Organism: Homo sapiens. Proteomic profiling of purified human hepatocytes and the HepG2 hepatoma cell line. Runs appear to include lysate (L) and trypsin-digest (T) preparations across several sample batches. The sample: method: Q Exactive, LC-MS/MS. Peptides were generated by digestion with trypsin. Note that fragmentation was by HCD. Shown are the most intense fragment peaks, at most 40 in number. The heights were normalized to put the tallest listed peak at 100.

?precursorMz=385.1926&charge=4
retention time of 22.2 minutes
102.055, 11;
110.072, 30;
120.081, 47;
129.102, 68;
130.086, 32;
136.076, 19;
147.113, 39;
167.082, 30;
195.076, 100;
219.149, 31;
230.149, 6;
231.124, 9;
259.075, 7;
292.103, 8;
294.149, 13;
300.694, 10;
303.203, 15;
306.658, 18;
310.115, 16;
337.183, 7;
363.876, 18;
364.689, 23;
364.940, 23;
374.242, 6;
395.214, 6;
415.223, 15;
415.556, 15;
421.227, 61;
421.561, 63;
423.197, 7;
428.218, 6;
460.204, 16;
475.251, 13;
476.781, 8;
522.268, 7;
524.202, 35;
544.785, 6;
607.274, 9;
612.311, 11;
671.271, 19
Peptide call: EM(ox)GDHLVKHGDGVK (0.99)
Mods: oxidation on M2
Elemental formula: C64H104N20O22S
Precursor mass error: +3.8 ppm
Explained intensity: 47%
Bonds covered: 7 of 13
Organism: Homo sapiens
Order taken from the database: E1-M2, G3-D4, L6-K8, G10-D11, G12-V13
Interpreted peaks:
102.055, 11 <a1>;
110.072, 30 <imm H>;
120.081, 47 <?>;
129.102, 68 <y1-H2O>;
130.086, 32 <y1-NH3>;
136.076, 19 <?>;
147.113, 39 <y1>;
167.082, 30 <?>;
195.076, 100 <?>;
219.149, 31 <?>;
230.149, 6 <?>;
231.124, 9 <?>;
259.075, 7 <b2-H2O>;
292.103, 8 <?>;
294.149, 13 <?>;
300.694, 10 <?>;
303.203, 15 <y3>;
306.658, 18 <y6++>;
310.115, 16 <int GDH>;
337.183, 7 <?>;
363.876, 18 <y10+++>;
364.689, 23 <?>;
364.940, 23 <?>;
374.242, 6 <?>;
395.214, 6 <?>;
415.223, 15 <?>;
415.556, 15 <?>;
421.227, 61 <y12+++>;
421.561, 63 <y12+++ M+1>;
423.197, 7 <int GDHL>;
428.218, 6 <?>;
460.204, 16 <?>;
475.251, 13 <y5>;
476.781, 8 <y9++>;
522.268, 7 <?>;
524.202, 35 <?>;
544.785, 6 <?>;
607.274, 9 <?>;
612.311, 11 <y6>;
671.271, 19 <?>